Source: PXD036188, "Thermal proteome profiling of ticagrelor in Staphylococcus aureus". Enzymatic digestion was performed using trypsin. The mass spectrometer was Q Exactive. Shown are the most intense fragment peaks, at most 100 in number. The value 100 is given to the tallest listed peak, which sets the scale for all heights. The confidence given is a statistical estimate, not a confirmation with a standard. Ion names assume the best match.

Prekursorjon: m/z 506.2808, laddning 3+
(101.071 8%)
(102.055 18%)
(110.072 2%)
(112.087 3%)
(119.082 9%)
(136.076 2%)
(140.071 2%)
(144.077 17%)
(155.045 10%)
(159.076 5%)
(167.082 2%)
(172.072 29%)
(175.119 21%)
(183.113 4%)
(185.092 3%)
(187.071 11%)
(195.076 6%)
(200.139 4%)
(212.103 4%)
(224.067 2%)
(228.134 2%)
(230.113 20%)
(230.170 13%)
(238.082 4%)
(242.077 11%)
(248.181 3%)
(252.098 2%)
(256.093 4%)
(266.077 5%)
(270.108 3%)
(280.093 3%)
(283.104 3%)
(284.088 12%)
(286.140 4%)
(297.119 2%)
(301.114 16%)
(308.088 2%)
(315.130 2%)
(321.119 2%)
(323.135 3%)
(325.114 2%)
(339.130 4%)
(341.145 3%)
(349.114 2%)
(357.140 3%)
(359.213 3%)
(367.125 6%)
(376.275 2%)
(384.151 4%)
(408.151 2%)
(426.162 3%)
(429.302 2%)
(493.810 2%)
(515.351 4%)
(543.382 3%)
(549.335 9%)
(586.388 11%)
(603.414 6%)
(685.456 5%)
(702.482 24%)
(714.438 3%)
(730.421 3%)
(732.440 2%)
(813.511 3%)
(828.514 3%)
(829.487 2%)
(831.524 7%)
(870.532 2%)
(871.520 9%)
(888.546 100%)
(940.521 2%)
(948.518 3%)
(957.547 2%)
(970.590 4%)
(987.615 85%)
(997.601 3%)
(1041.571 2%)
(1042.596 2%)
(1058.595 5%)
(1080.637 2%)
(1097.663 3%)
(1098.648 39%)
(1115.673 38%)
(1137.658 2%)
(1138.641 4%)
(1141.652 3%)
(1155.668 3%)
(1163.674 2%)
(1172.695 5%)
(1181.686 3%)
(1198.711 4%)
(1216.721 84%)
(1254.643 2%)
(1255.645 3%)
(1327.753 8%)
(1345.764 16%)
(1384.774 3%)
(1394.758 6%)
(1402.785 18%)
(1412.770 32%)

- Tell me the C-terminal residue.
  Arginine (R)

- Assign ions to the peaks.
  101.071,Imm-Q
102.055,Imm-E
112.087,Imm-R-17
144.077,a2
155.045,b2-17
159.076,GE-28 internal
172.072,b2
175.119,y1
187.071,GE internal
200.139,QV-28 internal
212.103,TQ-18 internal
228.134,QV internal
230.113,TQ internal
230.170,whole tag
283.104,b3-18
284.088,b3-17
286.140,VGE internal
301.114,b3
384.151,b4-18
429.302,AK(tmt) internal
515.351,y2-17
549.335,y8-18^2+
586.388,y3-17
603.414,y3
685.456,y4-17
702.482,y4
813.511,y5-18
831.524,y5
870.532,y6-18
871.520,y6-17
888.546,y6
970.590,y7-17
987.615,y7
1097.663,y8-18
1098.648,y8-17
1115.673,y8
1198.711,y9-18
1216.721,y9
1327.753,y10-18
1345.764,y10
1384.774,y11-18
1402.785,y11

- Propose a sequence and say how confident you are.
  NGETQVGEVAK(tmt)R
Conf.: 99%

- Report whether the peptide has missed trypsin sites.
  Missed cleavage count: 1; located after K11.